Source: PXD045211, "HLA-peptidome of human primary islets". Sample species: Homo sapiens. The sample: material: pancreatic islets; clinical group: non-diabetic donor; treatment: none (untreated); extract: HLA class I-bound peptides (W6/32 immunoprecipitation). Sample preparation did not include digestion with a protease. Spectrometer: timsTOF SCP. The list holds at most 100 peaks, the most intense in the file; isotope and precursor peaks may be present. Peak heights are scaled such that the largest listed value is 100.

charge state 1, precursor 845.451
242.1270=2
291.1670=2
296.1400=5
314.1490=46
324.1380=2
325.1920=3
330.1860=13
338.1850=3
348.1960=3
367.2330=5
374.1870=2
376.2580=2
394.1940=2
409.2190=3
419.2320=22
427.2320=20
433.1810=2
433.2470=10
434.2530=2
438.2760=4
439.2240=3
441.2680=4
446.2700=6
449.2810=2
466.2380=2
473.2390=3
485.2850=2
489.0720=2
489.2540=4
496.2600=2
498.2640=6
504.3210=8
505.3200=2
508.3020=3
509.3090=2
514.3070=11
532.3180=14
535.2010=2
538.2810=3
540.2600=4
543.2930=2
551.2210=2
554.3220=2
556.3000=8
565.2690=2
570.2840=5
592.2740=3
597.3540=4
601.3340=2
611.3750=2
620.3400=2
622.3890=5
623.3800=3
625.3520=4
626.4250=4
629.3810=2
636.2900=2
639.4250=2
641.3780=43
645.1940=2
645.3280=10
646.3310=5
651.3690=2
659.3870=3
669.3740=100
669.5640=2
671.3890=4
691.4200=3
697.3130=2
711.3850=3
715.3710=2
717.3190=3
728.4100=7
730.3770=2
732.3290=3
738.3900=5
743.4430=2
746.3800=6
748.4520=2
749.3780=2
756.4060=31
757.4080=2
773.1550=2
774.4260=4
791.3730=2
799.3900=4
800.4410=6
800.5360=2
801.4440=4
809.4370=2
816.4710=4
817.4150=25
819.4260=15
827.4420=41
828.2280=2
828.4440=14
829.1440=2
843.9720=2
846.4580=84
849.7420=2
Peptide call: VTFALHSA
Confidence: very strong
Mods: none
Molecular formula: C39H60N10O11
Theoretical neutral mass: 844.4443 Da
Protein match: Angio-associated migratory cell protein (AAMP, Q13685)
Protein positions: 85-92
Precursor neutral mass: 844.444 Da
Order taken from the database: none
Labelled peaks:
| m/z | ion |
|---|---|
| 296.14 | y3-H2O |
| 314.15 | y3 |
| 338.19 | int(LHS) |
| 348.20 | b3 |
| 409.22 | y4-H2O |
| 419.23 | b4 |
| 427.23 | y4 |
| 433.25 | int(TFAL) |
| 434.25 | int(TFAL) isotope |
| 498.26 | y5 |
| 504.32 | a5 |
| 505.32 | a5 isotope |
| 514.31 | b5-H2O |
| 532.32 | b5 |
| 641.38 | a6 |
| 645.33 | y6 |
| 646.33 | y6 isotope |
| 651.37 | b6-H2O |
| 669.37 | b6 |
| 728.41 | a7 |
| 738.39 | b7-H2O |
| 746.38 | y7 |
| 756.41 | b7 |
| 757.41 | b7 isotope |
| 827.44 | prec-H2O |
| 828.44 | prec-H2O isotope |